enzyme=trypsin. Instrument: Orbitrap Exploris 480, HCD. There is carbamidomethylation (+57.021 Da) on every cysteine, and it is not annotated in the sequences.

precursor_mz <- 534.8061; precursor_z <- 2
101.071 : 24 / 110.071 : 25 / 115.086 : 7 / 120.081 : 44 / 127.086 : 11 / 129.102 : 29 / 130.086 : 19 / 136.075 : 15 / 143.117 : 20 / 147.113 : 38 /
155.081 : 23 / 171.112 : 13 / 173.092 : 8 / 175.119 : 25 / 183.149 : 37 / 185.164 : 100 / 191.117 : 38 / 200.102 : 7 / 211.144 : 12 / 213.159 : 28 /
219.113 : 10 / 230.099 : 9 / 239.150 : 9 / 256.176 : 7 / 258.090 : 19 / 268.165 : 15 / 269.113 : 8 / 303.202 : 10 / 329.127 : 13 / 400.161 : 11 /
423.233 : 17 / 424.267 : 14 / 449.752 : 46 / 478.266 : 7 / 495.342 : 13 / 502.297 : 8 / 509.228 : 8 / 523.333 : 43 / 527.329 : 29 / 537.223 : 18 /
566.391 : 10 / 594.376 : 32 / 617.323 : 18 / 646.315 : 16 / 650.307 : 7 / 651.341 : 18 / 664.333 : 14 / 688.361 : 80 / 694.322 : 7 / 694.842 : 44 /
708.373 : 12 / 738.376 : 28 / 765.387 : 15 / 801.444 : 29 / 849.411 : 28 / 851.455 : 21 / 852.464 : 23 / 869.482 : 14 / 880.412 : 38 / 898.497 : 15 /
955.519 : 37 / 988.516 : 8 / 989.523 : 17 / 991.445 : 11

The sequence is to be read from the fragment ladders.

Charge 2+ and m/z 534.8061 put the neutral mass of the precursor at 1067.598 Da.

We read the y series from the C-terminus, starting from water plus a proton (19.018):
y1 147.113: +128.095 = K
y ion 502.297: +355.184 = an unread stretch
y ion 617.323: +115.026 = D
y ion 688.361: +71.038 = A
y ion 801.444: +113.083 = L/I
y ion 898.497: +97.053 = P
y ion 955.519: +57.022 = G
Delta mass, final y ion to intact peptide (MH+): 113.09 = L/I

b series from the N-terminal end, starting value H+ (1.007):
b2 171.112: +170.105 = maybe A + V, or G + L/I; order not shown
b3 268.165: +97.053 = P

Partial sequence: LGPLAD[355.184]K. Read L as L or I.

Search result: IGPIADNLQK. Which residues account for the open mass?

NLQ accounts for the 355.184 gap (calc. 355.186).
Calculated mass 1067.598 Da; observed 1067.598 Da.

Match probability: 99%
Peak assignments:
  101.071 Imm-Q
  129.102 y1-18
  130.086 y1-17
  143.117 a2
  147.113 y1
  171.112 b2
  268.165 b3
  449.752 y8(2+)
  478.266 y9(2+)
  502.297 y4
  617.323 y5
  664.333 b7-17
  688.361 y6
  801.444 y7
  898.497 y8
  955.519 y9
Looks chimeric with: VLPCAAHLSGQYGVK, 3+, precursor 533.95. Ions: b2 213.159, y3 303.202, y6 651.341, y7 738.376, y8 851.455, y9 988.516